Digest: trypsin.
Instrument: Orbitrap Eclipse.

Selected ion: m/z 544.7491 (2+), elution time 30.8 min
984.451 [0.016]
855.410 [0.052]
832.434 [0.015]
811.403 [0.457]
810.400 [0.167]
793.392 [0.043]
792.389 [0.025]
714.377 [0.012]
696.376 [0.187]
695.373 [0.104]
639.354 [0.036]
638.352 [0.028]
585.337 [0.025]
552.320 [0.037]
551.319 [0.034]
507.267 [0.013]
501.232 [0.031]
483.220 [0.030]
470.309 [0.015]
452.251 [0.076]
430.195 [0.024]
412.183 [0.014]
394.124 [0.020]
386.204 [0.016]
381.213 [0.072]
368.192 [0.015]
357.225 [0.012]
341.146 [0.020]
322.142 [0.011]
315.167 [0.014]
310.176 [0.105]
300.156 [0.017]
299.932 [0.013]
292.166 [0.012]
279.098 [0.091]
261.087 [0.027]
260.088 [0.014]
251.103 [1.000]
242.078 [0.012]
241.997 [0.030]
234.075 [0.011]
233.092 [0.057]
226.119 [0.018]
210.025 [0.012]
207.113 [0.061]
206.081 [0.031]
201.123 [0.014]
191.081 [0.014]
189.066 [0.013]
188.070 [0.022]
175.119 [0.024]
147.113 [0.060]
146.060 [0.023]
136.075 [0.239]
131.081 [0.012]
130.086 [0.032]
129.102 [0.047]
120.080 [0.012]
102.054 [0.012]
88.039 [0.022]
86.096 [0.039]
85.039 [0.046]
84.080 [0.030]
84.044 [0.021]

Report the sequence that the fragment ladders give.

Neutral mass 1087.484 Da (precursor m/z 544.7491, 2+).

Beginning at water plus a proton (19.018), read the y ions from the C-terminus:
y1 147.113: +128.095 = K
y2 310.176: +163.063 = Y
y3 381.213: +71.037 = A
y4 452.251: +71.038 = A
y5 551.319: +99.068 = V
y6 638.352: +87.033 = S
y7 695.373: +57.021 = G
y8 810.400: +115.027 = D
Subtract the last y ion from the whole peptide (MH+): 278.09 = a mass that would fit D + Y, or F + M, or M + M(+15.99)

For the b series, read from the N-terminus and start from a proton (1.007):
b2 279.098: +278.091 = a mass that would fit D + Y, or F + M, or M + M(+15.99)
b3 394.124: +115.026 = D

That gives [278.091 Da]DGSVAAYK; these steps do not settle the rest.

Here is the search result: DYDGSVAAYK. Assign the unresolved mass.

DY weighs 278.090, for the gap of 278.091.
The peptide's calculated mass is 1087.482 Da.

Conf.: high, 99%
Identified fragments:
  147.113 y1
  310.176 y2
  381.213 y3
  452.251 y4
  551.319 y5
  638.352 y6
  695.373 y7
  810.400 y8
  279.098 b2
  394.124 b3
  129.102 y1-H2O
  130.086 y1-NH3
  292.166 y2-H2O
  792.389 y8-H2O
  261.087 b2-H2O
  88.039 a1
  251.103 a2
  242.078 int. DGS-H2O
  260.088 int. DGS
  315.167 int. GSVA
  84.080 Imm-K-NH3
  136.075 Imm-Y